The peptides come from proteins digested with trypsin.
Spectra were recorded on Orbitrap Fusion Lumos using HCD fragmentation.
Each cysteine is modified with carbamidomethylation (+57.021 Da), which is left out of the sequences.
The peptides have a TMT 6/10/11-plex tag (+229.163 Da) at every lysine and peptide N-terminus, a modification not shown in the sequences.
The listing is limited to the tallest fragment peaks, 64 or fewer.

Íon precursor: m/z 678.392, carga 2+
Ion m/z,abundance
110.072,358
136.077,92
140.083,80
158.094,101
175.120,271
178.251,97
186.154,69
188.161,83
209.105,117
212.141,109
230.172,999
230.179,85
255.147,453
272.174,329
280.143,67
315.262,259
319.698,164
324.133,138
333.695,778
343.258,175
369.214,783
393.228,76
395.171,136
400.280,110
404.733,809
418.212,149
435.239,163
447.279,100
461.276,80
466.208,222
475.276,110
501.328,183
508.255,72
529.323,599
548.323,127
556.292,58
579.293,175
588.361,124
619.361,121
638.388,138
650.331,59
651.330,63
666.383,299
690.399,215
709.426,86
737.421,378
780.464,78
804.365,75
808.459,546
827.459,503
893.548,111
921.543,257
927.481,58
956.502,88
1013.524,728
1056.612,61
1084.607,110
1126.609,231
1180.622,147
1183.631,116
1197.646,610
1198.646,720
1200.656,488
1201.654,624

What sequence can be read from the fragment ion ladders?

The precursor, m/z 678.392 with charge state 2+, has neutral mass 1354.769 Da.

With water plus a proton (19.018) as the starting point, the y ladder from the C-terminus reads:
y1 175.120: +156.102 = R
y2 272.174: +97.054 = P
y3 435.239: +163.065 = Y
y4 548.323: +113.084 = L/I
y5 619.361: +71.038 = A
y6 690.399: +71.038 = A
y7 827.459: +137.060 = H
y8 956.502: +129.043 = E
y9 1013.524: +57.022 = G
From the final y ion to the full peptide (MH+): 342.25 = L/I with the terminal +229.16

The b ions, taken from the N-terminus, build up from a proton (1.007):
b1 343.258: +342.251 = L/I with the terminal +229.16
b2 400.280: +57.022 = G
b3 529.323: +129.043 = E
b4 666.383: +137.060 = H
b5 737.421: +71.038 = A
b6 808.459: +71.038 = A
b7 921.543: +113.084 = L/I
b8 1084.607: +163.064 = Y
Taking water and the last b ion from MH+ leaves 253.16 = a gap that could be P + R

Answer: the peptide is IGEHAAIYPR, with calculated mass 1354.756 Da. The mass differences alone cannot distinguish L from I.

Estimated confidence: 0.99
Annotated peaks:
* 230.17 = intact tag
* 404.73 = b6^2
* 369.21 = b5^2
* 1013.52 = y9
* 529.32 = b3
* 808.46 = b6
* 827.46 = y7
* 255.15 = y2-NH3
* 737.42 = b5
* 110.07 = Imm-H
* 272.17 = y2
* 666.38 = b4
* 175.12 = y1
* 315.26 = a1
* 921.54 = b7
* 690.40 = y6
* 501.33 = a3
* 343.26 = b1
* 435.24 = y3
* 418.21 = y3-NH3
* 324.13 = int GEH
* 638.39 = a4
* 395.17 = int GEHA
* 548.32 = y4
* 619.36 = y5
* 209.11 = int HA
* 893.55 = a7
* 400.28 = b2
* 1084.61 = b8
* 158.09 = y1-NH3
* 136.08 = Imm-Y
* 956.50 = y8
* 709.43 = a5
* 461.28 = b7^2
* 780.46 = a6
* 393.23 = int HAAI
* 280.14 = int HAA
* 1056.61 = a8